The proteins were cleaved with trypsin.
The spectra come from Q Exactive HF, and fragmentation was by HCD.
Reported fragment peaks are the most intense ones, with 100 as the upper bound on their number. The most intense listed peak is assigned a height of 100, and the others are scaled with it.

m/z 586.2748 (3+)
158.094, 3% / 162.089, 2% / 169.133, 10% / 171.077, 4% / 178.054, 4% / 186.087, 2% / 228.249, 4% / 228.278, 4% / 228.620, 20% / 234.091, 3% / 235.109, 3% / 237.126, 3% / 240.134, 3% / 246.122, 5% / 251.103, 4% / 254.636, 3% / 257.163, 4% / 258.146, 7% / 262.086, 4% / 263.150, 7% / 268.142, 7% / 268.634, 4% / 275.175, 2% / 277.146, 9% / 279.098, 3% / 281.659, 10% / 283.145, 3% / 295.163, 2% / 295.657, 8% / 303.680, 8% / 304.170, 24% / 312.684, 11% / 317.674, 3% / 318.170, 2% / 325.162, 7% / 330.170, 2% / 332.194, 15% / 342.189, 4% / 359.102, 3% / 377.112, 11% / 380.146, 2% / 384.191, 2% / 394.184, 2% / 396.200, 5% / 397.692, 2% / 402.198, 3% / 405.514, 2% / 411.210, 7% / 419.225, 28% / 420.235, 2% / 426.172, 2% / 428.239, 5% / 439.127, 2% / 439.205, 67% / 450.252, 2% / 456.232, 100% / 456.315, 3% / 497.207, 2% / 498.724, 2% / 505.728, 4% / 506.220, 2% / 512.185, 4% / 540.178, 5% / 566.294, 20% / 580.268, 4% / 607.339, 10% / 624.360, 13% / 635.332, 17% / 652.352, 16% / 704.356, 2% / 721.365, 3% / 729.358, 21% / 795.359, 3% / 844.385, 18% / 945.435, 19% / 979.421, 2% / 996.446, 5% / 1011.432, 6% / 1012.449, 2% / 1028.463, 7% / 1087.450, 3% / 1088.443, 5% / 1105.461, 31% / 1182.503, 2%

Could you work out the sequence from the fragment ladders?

With m/z 586.2748 and charge 3+, the precursor has a neutral mass of 1755.803 Da.

y ladder, read from the C-terminal end, beginning with water plus a proton (19.018):
y2 275.175: +256.157 = a mass that would fit K + Q
y3 332.194: +57.019 = G
y4 419.225: +87.031 = S
y5 566.294: +147.069 = F
y6 729.358: +163.064 = Y
y7 844.385: +115.027 = D
y8 945.435: +101.050 = T
y9 1105.461: +160.026 = C(+57.02)
How far from the last y ion to MH+? 651.35 = a gap, left open

Here is the b series, read from the N-terminus and starting from a proton (1.007):
b1 186.087: +185.080 = Q with the terminal +57.02
b2 342.189: +156.102 = R
b3 456.232: +114.043 = N
b5 652.352: +196.120 = a mass that would fit P + V
b 1028.463: +376.111 = a gap, left open

That gives (+57.02)-QRN(196.120 Da)C(+57.02)TDYFSG(256.157 Da); these steps do not settle the rest.

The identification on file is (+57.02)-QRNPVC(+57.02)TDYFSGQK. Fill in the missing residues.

PV weighs 196.121, for the gap of 196.120.
QK weighs 256.154, for the gap of 256.157.
Calculated mass 1755.800 Da; observed 1755.803 Da.

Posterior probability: 0.85
Peaks accounted for: a(1) 158.094 | b(1) 186.087 | b(3)^2 228.620 | internal C(+57.02)T-28 234.091 | internal FS 235.109 | internal DY-28 251.103 | y(2)-18 257.163 | y(2)-17 258.146 | internal C(+57.02)T 262.086 | b(4)-18^2 268.142 | b(4)-17^2 268.634 | y(2) 275.175 | b(4)^2 277.146 | internal DY 279.098 | b(5)-18^2 317.674 | b(5)-17^2 318.170 | b(2)-17 325.162 | y(3) 332.194 | b(2) 342.189 | internal C(+57.02)TD-18 359.102 | internal C(+57.02)TD 377.112 | internal TDY 380.146 | b(6)-18^2 397.692 | y(4)-17 402.198 | y(4) 419.225 | a(3) 428.239 | b(3)-17 439.205 | b(3) 456.232 | b(8)-18^2 505.728 | b(8)-17^2 506.220 | internal C(+57.02)TDY 540.178 | y(5) 566.294 | precursor-18^3 580.268 | a(5) 624.360 | b(5)-17 635.332 | b(5) 652.352 | y(6) 729.358 | b(6)-17 795.359 | y(7) 844.385 | y(8) 945.435 | b(8)-17 1011.432 | b(8) 1028.463 | y(9)-18 1087.450 | y(9)-17 1088.443 | y(9) 1105.461